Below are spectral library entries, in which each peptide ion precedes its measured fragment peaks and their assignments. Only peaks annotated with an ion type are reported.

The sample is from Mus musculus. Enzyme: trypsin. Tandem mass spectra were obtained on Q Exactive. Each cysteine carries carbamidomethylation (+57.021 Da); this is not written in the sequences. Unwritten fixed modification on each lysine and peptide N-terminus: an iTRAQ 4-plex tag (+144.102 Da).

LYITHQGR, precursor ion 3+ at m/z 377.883
[110.071 100] [imm. H],
[112.087 9] [imm. R-17],
[136.076 68] [imm. Y],
[145.108 40] [tag ion],
[158.093 37] [y(1)-17],
[175.119 43] [y(1)],
[215.114 30] [y(2)-17],
[221.104 5] [TH-18 internal],
[230.198 12] [a(1)],
[232.141 22] [y(2)],
[239.114 7] [TH internal],
[249.133 9] [y(4)^2],
[258.194 31] [b(1)],
[266.125 8] [HQ internal],
[342.189 6] [y(3)-18],
[343.172 15] [y(3)-17],
[360.199 39] [y(3)],
[367.172 3] [THQ internal],
[393.263 5] [a(2)],
[421.257 27] [b(2)],
[497.258 19] [y(4)],
[506.347 6] [a(3)],
[534.342 6] [b(3)],
[598.306 12] [y(5)],
[617.378 6] [b(4)-18],
[711.390 4] [y(6)]
Confidence in the match: 99%

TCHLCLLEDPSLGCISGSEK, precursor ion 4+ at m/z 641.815
[133.043 18] [imm. C(cam)],
[145.061 3] [SG internal],
[145.109 6] [tag ion],
[157.097 7] [PS-28 internal],
[167.082 9] [PS-18 internal],
[173.129 3] [SL-28 internal],
[185.092 7] [PS internal],
[201.124 4] [SL internal],
[218.060 8] [GC internal],
[246.127 9] [LC-28 internal],
[274.122 4] [LC internal],
[282.108 9] [DPS-18 internal],
[291.215 36] [y(1)],
[300.119 4] [DPS internal],
[328.669 4] [b(4)^2],
[331.144 3] [LGC internal],
[358.161 4] [LED internal],
[387.206 3] [LCL internal],
[402.247 6] [y(2)-18],
[408.684 32] [b(5)^2],
[420.257 14] [y(2)],
[465.227 39] [b(6)^2],
[489.280 3] [y(3)-18],
[507.290 15] [y(3)],
[515.255 5] [a(3)],
[521.769 18] [b(7)^2],
[543.247 18] [b(3)],
[546.301 4] [y(4)-18],
[564.312 45] [y(4)],
[586.291 21] [b(8)^2],
[628.337 4] [a(4)],
[633.333 11] [y(5)-18],
[634.798 8] [b(9)-18^2],
[643.804 85] [b(9)^2],
[651.344 100] [y(5)],
[656.332 17] [b(4)],
[692.330 8] [b(10)^2],
[726.841 24] [b(11)-18^2],
[735.847 15] [b(11)^2],
[764.428 21] [y(6)],
[816.362 14] [b(5)],
[901.455 4] [a(6)],
[924.459 5] [y(7)],
[929.447 20] [b(6)],
[981.480 9] [y(8)],
[1042.530 14] [b(7)],
[1171.573 13] [b(8)],
[1286.601 21] [b(9)]
Confidence in the match: 99%